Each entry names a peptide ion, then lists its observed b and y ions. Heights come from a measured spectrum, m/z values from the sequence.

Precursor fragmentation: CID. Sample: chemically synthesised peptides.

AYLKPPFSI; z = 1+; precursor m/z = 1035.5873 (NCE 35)
#1 348.192[104] [b3]
#2 366.202[18] [y3]
#3 463.255[288] [y4]
#4 476.287[78] [b4]
#5 560.308[9999] [y5]
#6 573.340[295] [b5]
#7 670.392[187] [b6]
#8 688.403[969] [y6]
#9 801.487[245] [y7]
#10 817.461[346] [b7]
#11 904.493[725] [b8]
#12 964.550[15] [y8]

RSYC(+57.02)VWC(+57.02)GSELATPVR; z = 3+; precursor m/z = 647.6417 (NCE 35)
#1 186.124[24] [y3^2+]
#2 204.106[53] [b3^2+]
#3 244.140[51] [b2]
#4 272.166[46] [y5^2+]
#5 274.187[115] [y2]
#6 284.121[52] [b4^2+]
#7 328.708[111] [y6^2+]
#8 371.240[2715] [y3]
#9 407.204[125] [b3]
#10 426.695[826] [b6^2+]
#11 436.745[237] [y8^2+]
#12 465.256[33] [y9^2+]
#13 472.288[5600] [y4]
#14 506.710[568] [b7^2+]
#15 535.221[796] [b8^2+]
#16 543.325[3557] [y5]
#17 545.271[1016] [y10^2+]
#18 567.234[198] [b4]
#19 578.737[890] [b9^2+]
#20 638.311[3672] [y11^2+]
#21 643.258[100] [b10^2+]
#22 656.409[2296] [y6]
#23 666.303[2536] [b5]
#24 699.800[6318] [b11^2+]
#25 735.319[9999] [b12^2+]
#26 767.861[323] [y13^2+]
#27 785.842[6669] [b13^2+]
#28 834.369[294] [b14^2+]
#29 849.392[109] [y14^2+]
#30 852.382[1666] [b6]
#31 872.484[234] [y8]
#32 883.903[1045] [b15^2+]
#33 929.505[518] [y9]
#34 1012.413[541] [b7]
#35 1069.434[209] [b8]
#36 1089.536[309] [y10]
#37 1156.466[198] [b9]
#38 1285.509[406] [b10]
#39 1398.593[39] [b11]

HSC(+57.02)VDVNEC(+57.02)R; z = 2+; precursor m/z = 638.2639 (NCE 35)
#1 225.098[3327] [b2]
#2 300.116[180] [b5^2+]
#3 335.150[4421] [y2]
#4 339.155[220] [y5^2+]
#5 385.129[1443] [b3]
#6 406.671[100] [b7^2+]
#7 446.203[158] [y7^2+]
#8 464.192[552] [y3]
#9 471.193[219] [b8^2+]
#10 484.197[1902] [b4]
#11 526.218[268] [y8^2+]
#12 551.208[1190] [b9^2+]
#13 569.734[1391] [y9^2+]
#14 578.235[3576] [y4]
#15 599.224[6581] [b5]
#16 677.304[9662] [y5]
#17 698.293[1509] [b6]
#18 792.331[6865] [y6]
#19 812.336[457] [b7]
#20 891.399[4306] [y7]
#21 941.378[3830] [b8]
#22 1051.430[9999] [y8]
#23 1101.409[992] [b9]
#24 1138.462[6655] [y9]

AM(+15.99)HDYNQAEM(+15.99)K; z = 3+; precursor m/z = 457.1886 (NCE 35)
#1 147.113[215] [y1]
#2 178.573[149] [b3^2+]
#3 212.099[132] [y3^2+]
#4 219.080[147] [b2]
#5 236.086[11] [b4^2+]
#6 247.618[270] [y4^2+]
#7 294.148[1533] [y2]
#8 311.647[415] [y5^2+]
#9 317.618[300] [b5^2+]
#10 356.139[293] [b3]
#11 368.668[465] [y6^2+]
#12 374.640[1701] [b6^2+]
#13 423.191[4470] [y3]
#14 438.669[9999] [b7^2+]
#15 450.200[964] [y7^2+]
#16 471.166[593] [b4]
#17 474.187[902] [b8^2+]
#18 494.228[6357] [y4]
#19 507.713[98] [y8^2+]
#20 538.709[1009] [b9^2+]
#21 576.243[613] [y9^2+]
#22 612.226[724] [b10^2+]
#23 622.286[1237] [y5]
#24 634.229[1005] [b5]
#25 649.761[362] [y10^2+]
#26 736.329[250] [y6]
#27 748.272[682] [b6]
#28 876.331[24] [b7]
#29 947.368[12] [b8]
#30 1014.420[20] [y8]
#31 1151.479[17] [y9]

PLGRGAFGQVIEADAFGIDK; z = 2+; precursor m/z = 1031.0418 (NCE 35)
#1 375.224[277] [y3]
#2 424.267[493] [b4]
#3 432.245[2398] [y4]
#4 481.288[609] [b5]
#5 492.275[132] [b10^2+]
#6 552.325[798] [b6]
#7 579.314[2248] [y5]
#8 589.309[168] [y11^2+]
#9 613.338[1128] [b12^2+]
#10 650.351[8896] [y6]
#11 653.338[64] [y12^2+]
#12 699.394[1990] [b7]
#13 741.889[951] [b15^2+]
#14 756.415[782] [b8]
#15 765.378[1493] [y7]
#16 815.423[98] [b16^2+]
#17 819.412[596] [y16^2+]
#18 836.415[4069] [y8]
#19 843.934[763] [b17^2+]
#20 884.474[2102] [b9]
#21 897.463[804] [y17^2+]
#22 900.476[2052] [b18^2+]
#23 925.973[4279] [y18^2+]
#24 957.989[7514] [b19^2+]
#25 965.457[3442] [y9]
#26 982.515[975] [y19^2+]
#27 983.542[5497] [b10]
#28 1078.542[2593] [y10]
#29 1096.626[4550] [b11]
#30 1177.610[608] [y11]
#31 1225.669[4465] [b12]
#32 1296.706[3166] [b13]
#33 1362.690[1118] [y13]
#34 1411.733[9999] [b14]
#35 1482.770[2551] [b15]
#36 1509.758[504] [y14]
#37 1580.796[685] [y15]
#38 1629.838[1935] [b16]
#39 1637.817[549] [y16]
#40 1686.860[928] [b17]
#41 1799.944[1028] [b18]

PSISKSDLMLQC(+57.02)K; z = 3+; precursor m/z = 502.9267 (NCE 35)
#1 147.113[104] [y1]
#2 154.075[5] [y2^2+]
#3 185.092[796] [b2]
#4 218.105[43] [y3^2+]
#5 257.155[57] [b5^2+]
#6 274.647[292] [y4^2+]
#7 298.176[329] [b3]
#8 300.671[106] [b6^2+]
#9 307.143[738] [y2]
#10 340.167[297] [y5^2+]
#11 358.185[1926] [b7^2+]
#12 385.208[572] [b4]
#13 396.709[220] [y6^2+]
#14 414.727[996] [b8^2+]
#15 435.202[1196] [y3]
#16 454.222[183] [y7^2+]
#17 480.247[797] [b9^2+]
#18 513.303[619] [b5]
#19 536.789[291] [b10^2+]
#20 548.286[4130] [y4]
#21 561.786[937] [y9^2+]
#22 600.335[331] [b6]
#23 600.818[331] [b11^2+]
#24 605.302[2661] [y10^2+]
#25 661.844[7494] [y11^2+]
#26 679.327[2983] [y5]
#27 705.360[9999] [y12^2+]
#28 715.362[363] [b7]
#29 792.411[1394] [y6]
#30 828.446[720] [b8]
#31 907.438[189] [y7]
#32 959.487[390] [b9]
#33 994.470[520] [y8]
#34 1072.571[79] [b10]
#35 1122.565[39] [y9]
#36 1200.629[6] [b11]
#37 1209.597[61] [y10]

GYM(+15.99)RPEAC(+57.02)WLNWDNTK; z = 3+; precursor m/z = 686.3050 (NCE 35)
#1 221.092[90] [b2]
#2 239.119[21] [y4^2+]
#3 248.160[179] [y2]
#4 311.144[114] [b5^2+]
#5 332.158[86] [y5^2+]
#6 362.203[482] [y3]
#7 368.127[148] [b3]
#8 375.666[134] [b6^2+]
#9 389.180[548] [y6^2+]
#10 411.184[487] [b7^2+]
#11 445.722[424] [y7^2+]
#12 477.230[1748] [y4]
#13 491.199[1815] [b8^2+]
#14 524.229[813] [b4]
#15 538.762[732] [y8^2+]
#16 584.239[5092] [b9^2+]
#17 618.777[836] [y9^2+]
#18 621.281[412] [b5]
#19 640.781[9999] [b10^2+]
#20 654.296[1417] [y10^2+]
#21 663.310[3340] [y5]
#22 697.803[1714] [b11^2+]
#23 750.324[609] [b6]
#24 767.343[608] [y12^2+]
#25 777.353[7763] [y6]
#26 790.842[2339] [b12^2+]
#27 821.361[863] [b7]
#28 845.394[907] [y13^2+]
#29 848.356[917] [b13^2+]
#30 890.437[2585] [y7]
#31 918.911[1027] [y14^2+]
#32 955.901[1091] [b15^2+]
#33 981.392[984] [b8]
#34 1000.443[82] [y15^2+]
#35 1076.516[934] [y8]
#36 1167.471[528] [b9]
#37 1236.547[91] [y9]
#38 1280.555[297] [b10]
#39 1307.584[34] [y10]
#40 1394.598[26] [b11]
#41 1436.626[14] [y11]

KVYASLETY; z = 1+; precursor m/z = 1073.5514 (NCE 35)
#1 391.234[381] [b3]
#2 412.171[157] [y3]
#3 462.271[931] [b4]
#4 525.255[73] [y4]
#5 549.303[792] [b5]
#6 612.288[172] [y5]
#7 662.387[4067] [b6]
#8 683.325[364] [y6]
#9 791.430[8481] [b7]
#10 846.388[1372] [y7]
#11 892.477[9999] [b8]
#12 945.456[372] [y8]

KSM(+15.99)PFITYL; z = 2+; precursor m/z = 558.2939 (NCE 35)
#1 216.134[87] [b2]
#2 295.165[4025] [y2]
#3 304.149[4] [b5^2+]
#4 363.170[2164] [b3]
#5 396.213[5507] [y3]
#6 411.215[286] [b7^2+]
#7 460.222[118] [b4]
#8 492.747[4094] [b8^2+]
#9 509.297[681] [y4]
#10 607.291[776] [b5]
#11 656.365[175] [y5]
#12 720.375[9999] [b6]
#13 753.418[2644] [y6]
#14 821.423[6337] [b7]
#15 900.454[161] [y7]
#16 984.486[3713] [b8]
#17 987.486[84] [y8]

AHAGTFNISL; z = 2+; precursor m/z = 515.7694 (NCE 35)
#1 209.103[107] [b2]
#2 219.134[5014] [y2]
#3 280.140[44] [b3]
#4 293.143[6] [b6^2+]
#5 332.218[746] [y3]
#6 337.162[36] [b4]
#7 350.164[131] [b7^2+]
#8 406.706[2323] [b8^2+]
#9 438.210[239] [b5]
#10 446.261[203] [y4]
#11 450.222[7699] [b9^2+]
#12 480.251[119] [y9^2+]
#13 585.278[511] [b6]
#14 593.329[172] [y5]
#15 694.377[21] [y6]
#16 699.321[1556] [b7]
#17 751.398[35] [y7]
#18 812.405[9999] [b8]
#19 822.436[110] [y8]
#20 899.437[2209] [b9]
#21 959.495[4] [y9]

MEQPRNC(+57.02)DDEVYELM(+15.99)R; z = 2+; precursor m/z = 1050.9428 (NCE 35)
#1 435.238[744] [y3]
#2 486.202[45] [b4]
#3 564.281[269] [y4]
#4 573.719[54] [b9^2+]
#5 593.258[91] [y9^2+]
#6 638.240[48] [b10^2+]
#7 642.303[666] [b5]
#8 673.274[44] [y10^2+]
#9 727.344[447] [y5]
#10 730.295[381] [y11^2+]
#11 756.346[485] [b6]
#12 769.306[62] [b12^2+]
#13 808.346[672] [y12^2+]
#14 826.413[889] [y6]
#15 856.872[2362] [y13^2+]
#16 890.369[593] [b14^2+]
#17 916.376[351] [b7]
#18 920.901[5756] [y14^2+]
#19 955.455[5883] [y7]
#20 985.423[334] [y15^2+]
#21 1031.403[9550] [b8]
#22 1070.482[4267] [y8]
#23 1146.430[9999] [b9]
#24 1185.509[463] [y9]
#25 1275.473[1644] [b10]
#26 1374.541[552] [b11]
#27 1459.583[325] [y11]
#28 1537.605[594] [b12]
#29 1615.684[116] [y12]
#30 1666.647[1633] [b13]
#31 1779.731[106] [b14]
#32 1926.767[201] [b15]

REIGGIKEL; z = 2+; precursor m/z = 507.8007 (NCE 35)
#1 257.143[29] [b5^2+]
#2 261.145[384] [y2]
#3 280.176[11] [y5^2+]
#4 286.151[323] [b2]
#5 365.229[25] [y7^2+]
#6 377.732[332] [b7^2+]
#7 389.239[1100] [y3]
#8 399.235[474] [b3]
#9 429.750[144] [y8^2+]
#10 442.253[9999] [b8^2+]
#11 456.257[262] [b4]
#12 502.324[36] [y4]
#13 513.278[303] [b5]
#14 559.345[65] [y5]
#15 616.366[194] [y6]
#16 626.362[6767] [b6]
#17 729.451[155] [y7]
#18 754.457[5283] [b7]
#19 858.493[75] [y8]
#20 883.500[111] [b8]

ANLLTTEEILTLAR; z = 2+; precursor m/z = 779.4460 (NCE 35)
#1 246.156[931] [y2]
#2 299.171[1750] [b3]
#3 359.240[2524] [y3]
#4 412.255[980] [b4]
#5 460.288[9999] [y4]
#6 513.303[1089] [b5]
#7 523.298[35] [y9^2+]
#8 573.372[3867] [y5]
#9 614.351[402] [b6]
#10 630.364[185] [y11^2+]
#11 686.456[2519] [y6]
#12 686.906[2519] [y12^2+]
#13 743.393[548] [b7]
#14 815.499[2866] [y7]
#15 872.436[892] [b8]
#16 944.541[2666] [y8]
#17 985.520[2355] [b9]
#18 1045.589[4189] [y9]
#19 1098.604[5327] [b10]
#20 1146.636[7563] [y10]
#21 1199.652[1994] [b11]
#22 1259.721[2046] [y11]
#23 1312.736[644] [b12]
#24 1372.805[437] [y12]
#25 1383.773[961] [b13]

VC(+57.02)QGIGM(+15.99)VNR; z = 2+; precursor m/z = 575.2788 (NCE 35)
#1 175.119[267] [y1]
#2 260.106[2956] [b2]
#3 289.162[1802] [y2]
#4 296.647[23] [y5^2+]
#5 353.189[134] [y6^2+]
#6 388.165[2529] [b3]
#7 388.230[2529] [y3]
#8 445.186[835] [b4]
#9 445.729[2448] [y8^2+]
#10 525.745[4843] [y9^2+]
#11 535.266[1165] [y4]
#12 558.270[4101] [b5]
#13 592.287[9999] [y5]
#14 615.292[301] [b6]
#15 705.371[1468] [y6]
#16 762.327[7416] [b7]
#17 762.393[7416] [y7]
#18 861.396[1006] [b8]
#19 890.451[8617] [y8]
#20 975.439[924] [b9]
#21 1050.482[80] [y9]